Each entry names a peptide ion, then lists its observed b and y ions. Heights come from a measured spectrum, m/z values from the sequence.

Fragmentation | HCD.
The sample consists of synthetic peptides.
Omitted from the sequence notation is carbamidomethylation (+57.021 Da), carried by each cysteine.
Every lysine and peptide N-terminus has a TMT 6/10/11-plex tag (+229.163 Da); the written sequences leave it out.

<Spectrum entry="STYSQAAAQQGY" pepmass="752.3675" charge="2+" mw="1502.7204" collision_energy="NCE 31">
<masses>182.081 239.103 317.202 367.161 418.250 581.313 668.345 796.404 867.441 938.478 1009.515 1137.574</masses>
<heights>14 10 4 10 9 24 18 60 78 100 70 33</heights>
<label>"y1" "y2" "b1" "y3" "b2" "b3" "b4" "b5" "b6" "b7" "b8" "b9"</label>
</Spectrum>

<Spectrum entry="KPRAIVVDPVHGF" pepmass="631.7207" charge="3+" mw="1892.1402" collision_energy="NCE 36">
<masses>166.086 223.108 360.167 512.855 556.288 562.389 587.428 611.924 669.437 717.964 767.498 1337.867</masses>
<heights>3 2 28 1 6 4 2 5 100 29 44 2</heights>
<label>"y1" "y2" "y3" "b5++" "y5" "b6++" "b1" "b7++" "b8++" "b9++" "b10++" "b8"</label>
</Spectrum>

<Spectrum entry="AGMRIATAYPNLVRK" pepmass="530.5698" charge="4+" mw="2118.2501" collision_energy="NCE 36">
<masses>323.189 358.229 376.276 478.316 489.269 501.292 559.848 582.001 582.823 588.017 595.366 607.024 645.890 681.409 688.371 737.951 744.913</masses>
<heights>44 11 61 33 17 39 22 6 100 100 44 11 61 56 56 33 11</heights>
<label>"b4++" "b2" "y1" "y6++" "b3" "b8++" "y7++" "b14+++" "b9++" "y13+++" "y8++" "y14+++" "y9++" "y10++" "b11++" "y11++" "b12++"</label>
</Spectrum>

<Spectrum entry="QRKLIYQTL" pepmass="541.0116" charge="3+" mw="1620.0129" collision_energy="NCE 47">
<masses>132.102 233.150 257.669 358.229 436.298 492.840 514.330 549.382 554.352 630.913 694.943</masses>
<heights>100 47 25 56 33 94 39 81 3 53 14</heights>
<label>"y1" "y2" "b2++" "b1" "b3++" "b4++" "b2" "b5++" "y7++" "b6++" "b7++"</label>
</Spectrum>

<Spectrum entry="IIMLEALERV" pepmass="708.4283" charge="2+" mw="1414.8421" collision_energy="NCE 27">
<masses>274.187 343.254 456.338 587.351 649.889 700.463 716.394 829.505 900.543 960.518 1013.627 1073.602 1142.669</masses>
<heights>41 100 42 75 95 23 16 77 30 31 15 68 28</heights>
<label>"y2" "b1" "b2" "y5" "b9++" "b4" "y6" "b5" "b6" "y8" "b7" "y9" "b8"</label>
</Spectrum>

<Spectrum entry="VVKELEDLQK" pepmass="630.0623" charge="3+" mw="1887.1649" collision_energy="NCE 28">
<masses>329.239 376.276 393.286 428.307 457.807 504.334 514.349 578.871 617.418 636.384 692.926 730.940 732.445 756.956 780.474 861.488 974.572</masses>
<heights>8 10 4 3 17 10 17 23 37 100 13 3 10 8 10 4 3</heights>
<label>"b1" "y1" "b3++" "b2" "b4++" "y2" "b5++" "b6++" "y3" "b7++" "b8++" "y8++" "y4" "b9++" "y9++" "y5" "y6"</label>
</Spectrum>

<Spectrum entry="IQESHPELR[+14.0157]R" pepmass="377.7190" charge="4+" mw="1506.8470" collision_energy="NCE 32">
<masses>175.119 228.810 229.664 274.496 294.185 303.507 342.711 343.254 411.241 412.727 445.252 454.757 458.320 471.313 519.278 587.362 600.355 684.415 687.387</masses>
<heights>14 1 25 6 2 5 100 25 10 2 1 12 2 20 6 1 18 4 14</heights>
<label>"y1" "y5+++" "y3++" "y6+++" "y4++" "y7+++" "y5++" "b1" "y6++" "b5++" "b9+++" "y7++" "y3" "b2" "y8++" "y4" "b3" "y5" "b4"</label>
</Spectrum>

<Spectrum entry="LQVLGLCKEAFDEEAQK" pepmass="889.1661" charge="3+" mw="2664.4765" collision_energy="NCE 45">
<masses>343.254 376.276 471.313 504.334 570.381 575.371 683.465 685.933 704.414 740.487 750.455 833.457 853.571 859.507 917.021 948.484 1013.602 1095.552 1166.589 1295.632</masses>
<heights>67 41 100 14 42 17 19 2 7 25 4 13 10 1 4 4 4 4 5 3</heights>
<label>"b1" "y1" "b2" "y2" "b3" "y3" "b4" "b8++" "y4" "b5" "b9++" "y5" "b6" "b11++" "b12++" "y6" "b7" "y7" "y8" "y9"</label>
</Spectrum>

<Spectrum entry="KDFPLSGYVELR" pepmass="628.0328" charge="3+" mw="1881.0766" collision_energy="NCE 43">
<masses>175.119 288.203 294.218 351.731 417.246 425.265 473.792 530.334 573.850 587.428 602.361 679.377 683.892 702.455 733.426 736.399 797.948 823.431 849.523 936.515 1033.568 1180.636 1203.714 1295.663</masses>
<heights>24 32 4 100 2 17 10 8 7 2 21 2 8 8 1 5 1 11 2 4 9 6 1 1</heights>
<label>"y1" "y2" "b1++" "b2++" "y3" "b3++" "b4++" "b5++" "b6++" "b1" "b7++" "y5" "b8++" "b2" "b9++" "y6" "b10++" "y7" "b3" "y8" "y9" "y10" "b7" "y11"</label>
</Spectrum>

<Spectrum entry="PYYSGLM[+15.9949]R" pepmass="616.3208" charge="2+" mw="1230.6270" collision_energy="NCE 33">
<masses>175.119 322.154 327.223 490.286 492.260 579.292 653.350 740.382 742.355 797.403 910.487 1057.523</masses>
<heights>100 2 2 18 2 4 16 10 4 39 47 10</heights>
<label>"y1" "y2" "b1" "b2" "y4" "y5" "b3" "b4" "y6" "b5" "b6" "b7"</label>
</Spectrum>

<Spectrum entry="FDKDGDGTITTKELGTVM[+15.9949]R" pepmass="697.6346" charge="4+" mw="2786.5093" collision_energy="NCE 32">
<masses>175.119 482.779 492.266 568.803 647.838 656.373 699.387 826.466</masses>
<heights>27 100 27 100 9 9 18 9</heights>
<label>"y1" "b4++" "b2" "b6++" "b8++" "b12+++" "b13+++" "y13++"</label>
</Spectrum>

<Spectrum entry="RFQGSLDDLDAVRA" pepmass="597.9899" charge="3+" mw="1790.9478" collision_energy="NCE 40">
<masses>193.639 246.156 267.173 322.690 331.203 345.224 359.714 403.230 416.262 459.772 517.285 531.289 533.340 566.286 574.799 631.341 644.373 661.398 688.854 724.373 759.400 805.452 874.427 987.511 1131.564 1148.590</masses>
<heights>9 7 2 6 6 26 5 17 75 5 43 25 13 4 100 8 48 3 75 15 28 5 18 6 4 5</heights>
<label>"b1++" "y2" "b2++" "y6++" "b3++" "y3" "b4++" "b5++" "y4" "b6++" "b7++" "y5" "b2" "y11++" "b8++" "b9++" "y6" "b3" "b10++" "b11++" "y7" "b5" "y8" "y9" "y11" "b8"</label>
</Spectrum>